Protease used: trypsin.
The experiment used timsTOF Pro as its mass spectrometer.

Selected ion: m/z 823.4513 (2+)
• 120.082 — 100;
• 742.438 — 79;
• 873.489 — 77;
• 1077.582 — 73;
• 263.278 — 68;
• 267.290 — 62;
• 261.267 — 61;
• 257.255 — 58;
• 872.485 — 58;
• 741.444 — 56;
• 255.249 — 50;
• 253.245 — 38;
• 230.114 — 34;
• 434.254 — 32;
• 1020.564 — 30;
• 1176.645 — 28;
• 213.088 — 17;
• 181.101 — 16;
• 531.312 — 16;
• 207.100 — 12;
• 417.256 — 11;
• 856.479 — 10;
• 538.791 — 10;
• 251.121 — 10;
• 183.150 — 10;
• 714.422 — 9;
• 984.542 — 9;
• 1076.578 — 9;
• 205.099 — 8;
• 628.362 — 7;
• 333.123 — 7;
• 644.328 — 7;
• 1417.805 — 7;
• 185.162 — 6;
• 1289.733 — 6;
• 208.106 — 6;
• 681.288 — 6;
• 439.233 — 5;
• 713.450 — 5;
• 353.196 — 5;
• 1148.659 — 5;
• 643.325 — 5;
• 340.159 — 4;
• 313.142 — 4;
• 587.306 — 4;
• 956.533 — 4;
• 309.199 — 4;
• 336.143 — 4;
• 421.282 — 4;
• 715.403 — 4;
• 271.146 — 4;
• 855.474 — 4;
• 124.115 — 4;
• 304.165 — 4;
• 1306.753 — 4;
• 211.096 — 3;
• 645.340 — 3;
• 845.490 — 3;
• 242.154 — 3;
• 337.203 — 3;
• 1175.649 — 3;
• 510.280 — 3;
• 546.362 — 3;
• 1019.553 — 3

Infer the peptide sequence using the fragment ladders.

Precursor m/z = 823.4513, charge = 2+, neutral mass = 1644.888 Da.

b ladder (N-terminus first), start = proton (1.007):
b1 434.254: +433.247 = E with the terminal +304.21
b2 531.312: +97.058 = P
b3 628.362: +97.050 = P
b4 741.444: +113.082 = L/I
b5 872.485: +131.041 = M
b6 1019.553: +147.068 = F
b7 1076.578: +57.025 = G
b8 1175.649: +99.071 = V
From the final b ion to the whole peptide (MH+ minus water): 452.24 = residues left unassigned

Partial sequence: [TMTpro]-EPPLMFGV{452.24}. Leu and Ile weigh the same, so both are written L.

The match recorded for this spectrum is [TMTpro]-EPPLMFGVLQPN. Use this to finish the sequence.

452.24 Da is LQPN, whose residues add up to 452.238.
Peptide mass: 1644.887 Da (calculated).

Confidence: confident, 99%
Peaks accounted for: 120.082: Imm-F | 213.088: y2-NH3 | 230.114: y2 | 304.165: int. FGV | 340.159: y3-H2O | 434.254: b1 | 531.312: b2 | 628.362: b3 | 643.325: int. PPLMFG | 645.340: int. PLMFGV | 713.450: a4 | 741.444: b4 | 872.485: b5 | 1019.553: b6 | 1076.578: b7 | 1175.649: b8